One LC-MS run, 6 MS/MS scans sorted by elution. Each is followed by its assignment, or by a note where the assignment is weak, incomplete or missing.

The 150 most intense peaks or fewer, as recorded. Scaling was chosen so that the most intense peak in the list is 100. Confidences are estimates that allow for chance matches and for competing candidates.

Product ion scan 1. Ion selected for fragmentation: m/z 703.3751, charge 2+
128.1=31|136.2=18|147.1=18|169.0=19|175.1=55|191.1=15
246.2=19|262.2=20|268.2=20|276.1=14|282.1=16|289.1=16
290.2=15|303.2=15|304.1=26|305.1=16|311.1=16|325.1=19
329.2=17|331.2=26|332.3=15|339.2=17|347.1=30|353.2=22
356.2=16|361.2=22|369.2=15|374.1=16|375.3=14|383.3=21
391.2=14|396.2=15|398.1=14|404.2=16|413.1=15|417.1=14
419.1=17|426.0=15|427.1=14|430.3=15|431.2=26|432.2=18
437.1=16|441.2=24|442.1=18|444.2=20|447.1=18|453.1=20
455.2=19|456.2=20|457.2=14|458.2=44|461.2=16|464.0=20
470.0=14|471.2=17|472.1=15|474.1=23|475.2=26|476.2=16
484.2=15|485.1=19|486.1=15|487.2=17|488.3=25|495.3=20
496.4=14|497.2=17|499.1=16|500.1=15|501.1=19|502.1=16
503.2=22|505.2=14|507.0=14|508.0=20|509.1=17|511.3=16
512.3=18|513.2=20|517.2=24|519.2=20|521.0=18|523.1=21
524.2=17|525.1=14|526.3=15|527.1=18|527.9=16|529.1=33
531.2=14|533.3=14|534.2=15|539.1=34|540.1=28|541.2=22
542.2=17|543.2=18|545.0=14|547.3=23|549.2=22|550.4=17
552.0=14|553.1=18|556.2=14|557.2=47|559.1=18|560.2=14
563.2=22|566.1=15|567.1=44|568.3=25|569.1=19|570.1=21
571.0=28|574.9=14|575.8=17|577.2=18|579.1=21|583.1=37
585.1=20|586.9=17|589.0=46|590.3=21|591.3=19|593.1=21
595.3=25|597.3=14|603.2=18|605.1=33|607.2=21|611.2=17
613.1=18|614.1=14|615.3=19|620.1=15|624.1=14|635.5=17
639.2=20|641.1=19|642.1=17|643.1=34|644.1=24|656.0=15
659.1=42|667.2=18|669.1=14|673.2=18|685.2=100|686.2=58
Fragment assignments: none made
Plausible peptides: unidentified

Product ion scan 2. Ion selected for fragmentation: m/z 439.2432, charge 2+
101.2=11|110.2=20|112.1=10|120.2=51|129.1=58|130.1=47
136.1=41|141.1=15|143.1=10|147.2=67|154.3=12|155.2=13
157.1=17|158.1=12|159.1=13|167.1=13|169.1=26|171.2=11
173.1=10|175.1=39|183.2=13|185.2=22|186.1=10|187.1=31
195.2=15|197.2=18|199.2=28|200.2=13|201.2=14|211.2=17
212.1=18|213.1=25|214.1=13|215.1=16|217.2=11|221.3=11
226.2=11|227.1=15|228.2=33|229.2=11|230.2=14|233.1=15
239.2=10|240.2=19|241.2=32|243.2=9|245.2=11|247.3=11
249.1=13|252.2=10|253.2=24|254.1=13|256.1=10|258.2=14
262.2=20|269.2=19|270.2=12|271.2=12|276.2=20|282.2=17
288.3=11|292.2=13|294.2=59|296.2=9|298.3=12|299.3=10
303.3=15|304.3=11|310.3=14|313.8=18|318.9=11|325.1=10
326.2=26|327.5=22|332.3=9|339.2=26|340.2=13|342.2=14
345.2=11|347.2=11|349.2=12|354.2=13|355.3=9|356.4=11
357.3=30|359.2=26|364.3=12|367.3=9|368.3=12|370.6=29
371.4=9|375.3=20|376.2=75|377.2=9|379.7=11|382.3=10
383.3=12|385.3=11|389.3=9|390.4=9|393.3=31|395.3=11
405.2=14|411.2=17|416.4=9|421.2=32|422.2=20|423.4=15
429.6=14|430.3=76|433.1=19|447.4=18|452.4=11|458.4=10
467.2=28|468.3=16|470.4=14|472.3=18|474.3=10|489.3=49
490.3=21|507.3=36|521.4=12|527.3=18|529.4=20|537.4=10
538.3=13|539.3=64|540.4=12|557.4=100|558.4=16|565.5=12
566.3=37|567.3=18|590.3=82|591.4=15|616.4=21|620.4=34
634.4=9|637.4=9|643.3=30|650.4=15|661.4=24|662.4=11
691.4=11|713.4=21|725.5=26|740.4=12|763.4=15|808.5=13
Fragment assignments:
ion	m/z
p-H2O²⁺	430.3
y1	147.2
y2	294.2
y1-H2O	129.1
Imm-F	120.2
b5-H2O	566.3
y4	507.3
y5	620.4
y3	393.3
b4-H2O	467.2
b6-H2O	713.4
y3-H2O or y6²⁺	375.3
y2-H2O	276.2
b2-H2O	240.2
b2	258.2
a2	230.2
b3-NH3	354.2
Plausible peptides:
1. QELNVFK 0.95
Elemental formula: C40H64N10O12
Monoisotopic mass: 876.4705 Da
Backbone bonds with an ion: 5 of 6

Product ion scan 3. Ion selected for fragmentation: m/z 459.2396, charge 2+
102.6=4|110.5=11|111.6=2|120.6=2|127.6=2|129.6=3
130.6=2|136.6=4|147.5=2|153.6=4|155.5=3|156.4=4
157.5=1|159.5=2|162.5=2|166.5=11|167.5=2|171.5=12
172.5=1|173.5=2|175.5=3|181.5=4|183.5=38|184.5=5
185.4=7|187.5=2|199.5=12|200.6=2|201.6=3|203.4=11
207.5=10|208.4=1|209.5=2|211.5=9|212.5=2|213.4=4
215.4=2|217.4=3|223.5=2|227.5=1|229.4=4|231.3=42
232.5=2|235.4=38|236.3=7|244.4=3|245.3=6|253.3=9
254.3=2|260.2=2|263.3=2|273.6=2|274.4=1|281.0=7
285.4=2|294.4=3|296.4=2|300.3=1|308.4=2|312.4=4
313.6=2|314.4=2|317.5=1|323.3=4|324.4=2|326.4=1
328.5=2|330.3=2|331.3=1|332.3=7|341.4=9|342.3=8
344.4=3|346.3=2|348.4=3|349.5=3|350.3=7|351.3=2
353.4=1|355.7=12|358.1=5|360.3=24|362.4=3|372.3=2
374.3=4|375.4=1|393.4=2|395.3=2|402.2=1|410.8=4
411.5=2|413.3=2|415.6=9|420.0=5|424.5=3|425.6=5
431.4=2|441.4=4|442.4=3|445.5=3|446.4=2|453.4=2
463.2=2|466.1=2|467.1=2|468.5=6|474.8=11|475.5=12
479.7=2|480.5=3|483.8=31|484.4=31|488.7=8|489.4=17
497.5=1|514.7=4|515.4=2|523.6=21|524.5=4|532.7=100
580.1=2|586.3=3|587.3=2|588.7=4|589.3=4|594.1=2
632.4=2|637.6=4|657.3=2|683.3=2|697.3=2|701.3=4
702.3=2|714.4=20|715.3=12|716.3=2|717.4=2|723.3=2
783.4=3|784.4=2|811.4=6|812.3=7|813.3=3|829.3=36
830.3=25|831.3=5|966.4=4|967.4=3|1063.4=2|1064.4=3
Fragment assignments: none made
Plausible peptides: no peptide assigned

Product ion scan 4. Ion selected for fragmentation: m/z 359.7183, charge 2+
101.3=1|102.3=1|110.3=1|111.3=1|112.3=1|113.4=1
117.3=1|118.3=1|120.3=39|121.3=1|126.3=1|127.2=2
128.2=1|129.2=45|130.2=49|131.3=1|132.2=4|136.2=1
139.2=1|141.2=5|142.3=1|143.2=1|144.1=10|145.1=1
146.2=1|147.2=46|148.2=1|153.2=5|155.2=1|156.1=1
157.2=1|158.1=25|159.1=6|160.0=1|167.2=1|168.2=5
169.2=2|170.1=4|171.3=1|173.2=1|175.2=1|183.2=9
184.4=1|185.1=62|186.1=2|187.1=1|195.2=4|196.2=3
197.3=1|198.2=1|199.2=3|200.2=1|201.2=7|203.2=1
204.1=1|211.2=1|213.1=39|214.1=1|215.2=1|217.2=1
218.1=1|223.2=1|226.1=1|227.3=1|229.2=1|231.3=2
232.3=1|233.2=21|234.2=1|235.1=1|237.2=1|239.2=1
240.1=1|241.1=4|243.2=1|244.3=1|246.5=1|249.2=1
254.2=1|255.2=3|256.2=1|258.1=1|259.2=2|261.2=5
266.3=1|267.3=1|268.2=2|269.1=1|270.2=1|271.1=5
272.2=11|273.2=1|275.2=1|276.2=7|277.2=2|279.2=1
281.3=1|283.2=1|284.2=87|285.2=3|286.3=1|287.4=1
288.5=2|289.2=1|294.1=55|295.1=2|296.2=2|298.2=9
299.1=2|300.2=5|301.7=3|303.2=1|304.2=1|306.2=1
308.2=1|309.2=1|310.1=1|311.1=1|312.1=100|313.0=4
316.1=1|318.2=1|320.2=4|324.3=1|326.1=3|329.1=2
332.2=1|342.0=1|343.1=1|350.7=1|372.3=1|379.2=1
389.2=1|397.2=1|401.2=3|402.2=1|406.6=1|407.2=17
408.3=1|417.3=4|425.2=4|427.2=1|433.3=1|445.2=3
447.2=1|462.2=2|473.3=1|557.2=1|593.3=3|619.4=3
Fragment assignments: none made
Plausible peptides: no peptide assigned

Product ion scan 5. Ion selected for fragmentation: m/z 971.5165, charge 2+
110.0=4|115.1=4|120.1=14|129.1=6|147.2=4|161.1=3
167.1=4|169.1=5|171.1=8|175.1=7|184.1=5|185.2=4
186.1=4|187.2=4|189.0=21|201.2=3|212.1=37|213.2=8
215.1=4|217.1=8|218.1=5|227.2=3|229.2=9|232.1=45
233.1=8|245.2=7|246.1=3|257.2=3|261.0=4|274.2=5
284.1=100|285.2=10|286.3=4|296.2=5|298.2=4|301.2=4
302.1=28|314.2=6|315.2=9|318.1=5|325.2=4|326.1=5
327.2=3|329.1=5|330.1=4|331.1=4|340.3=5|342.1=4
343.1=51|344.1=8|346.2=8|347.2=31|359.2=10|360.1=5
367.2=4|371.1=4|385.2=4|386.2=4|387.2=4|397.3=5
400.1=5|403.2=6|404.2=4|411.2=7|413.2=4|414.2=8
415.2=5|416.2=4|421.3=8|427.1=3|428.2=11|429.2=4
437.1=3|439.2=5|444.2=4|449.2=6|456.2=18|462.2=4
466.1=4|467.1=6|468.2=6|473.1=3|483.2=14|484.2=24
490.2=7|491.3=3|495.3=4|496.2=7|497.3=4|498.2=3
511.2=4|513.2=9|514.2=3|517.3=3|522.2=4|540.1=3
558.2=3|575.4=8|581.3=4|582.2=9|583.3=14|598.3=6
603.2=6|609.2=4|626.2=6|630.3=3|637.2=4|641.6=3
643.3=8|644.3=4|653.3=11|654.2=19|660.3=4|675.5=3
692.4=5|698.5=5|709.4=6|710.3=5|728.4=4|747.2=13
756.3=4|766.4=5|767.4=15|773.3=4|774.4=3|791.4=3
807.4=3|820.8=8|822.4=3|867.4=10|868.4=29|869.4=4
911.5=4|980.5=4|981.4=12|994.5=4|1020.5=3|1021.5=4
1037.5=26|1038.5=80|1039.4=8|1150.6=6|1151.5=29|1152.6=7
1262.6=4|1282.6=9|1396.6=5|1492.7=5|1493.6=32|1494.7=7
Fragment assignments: none made
Plausible peptides: no peptide assigned

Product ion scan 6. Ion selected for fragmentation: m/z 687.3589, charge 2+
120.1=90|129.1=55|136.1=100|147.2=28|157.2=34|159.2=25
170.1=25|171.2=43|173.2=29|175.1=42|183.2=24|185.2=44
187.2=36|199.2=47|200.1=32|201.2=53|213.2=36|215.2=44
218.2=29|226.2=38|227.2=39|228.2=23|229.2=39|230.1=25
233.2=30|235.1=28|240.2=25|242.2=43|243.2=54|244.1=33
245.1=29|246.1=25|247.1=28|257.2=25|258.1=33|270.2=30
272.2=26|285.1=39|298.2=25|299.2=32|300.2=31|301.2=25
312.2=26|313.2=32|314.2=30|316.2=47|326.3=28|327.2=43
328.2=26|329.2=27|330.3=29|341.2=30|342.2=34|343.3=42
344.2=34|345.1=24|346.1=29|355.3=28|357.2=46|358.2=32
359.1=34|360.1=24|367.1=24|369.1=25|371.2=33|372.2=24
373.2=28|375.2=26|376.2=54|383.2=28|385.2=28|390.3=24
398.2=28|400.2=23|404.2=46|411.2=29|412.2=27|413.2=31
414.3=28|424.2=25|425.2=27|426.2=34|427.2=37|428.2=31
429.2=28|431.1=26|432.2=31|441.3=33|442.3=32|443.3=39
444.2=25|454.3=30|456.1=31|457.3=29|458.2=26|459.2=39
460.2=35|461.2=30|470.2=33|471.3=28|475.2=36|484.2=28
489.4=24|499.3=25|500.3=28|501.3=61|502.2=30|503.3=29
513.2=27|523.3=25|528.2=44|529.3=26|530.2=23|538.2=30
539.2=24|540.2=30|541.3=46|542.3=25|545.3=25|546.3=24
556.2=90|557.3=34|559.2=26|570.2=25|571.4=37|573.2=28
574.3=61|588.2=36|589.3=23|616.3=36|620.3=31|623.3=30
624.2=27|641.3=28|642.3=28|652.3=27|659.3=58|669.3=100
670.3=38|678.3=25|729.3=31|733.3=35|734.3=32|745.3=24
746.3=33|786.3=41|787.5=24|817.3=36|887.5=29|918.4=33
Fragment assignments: none made
Plausible peptides: not identified

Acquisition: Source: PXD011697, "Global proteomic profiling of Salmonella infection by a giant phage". Biological source: Salmonella phage SPN3US. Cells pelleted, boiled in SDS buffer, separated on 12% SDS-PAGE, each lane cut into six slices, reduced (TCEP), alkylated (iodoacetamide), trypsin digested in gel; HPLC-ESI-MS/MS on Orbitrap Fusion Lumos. The protease used was trypsin. The experiment used Orbitrap Fusion Lumos as its mass spectrometer. Low-resolution MS/MS; allow 0.5 m/z on fragment masses.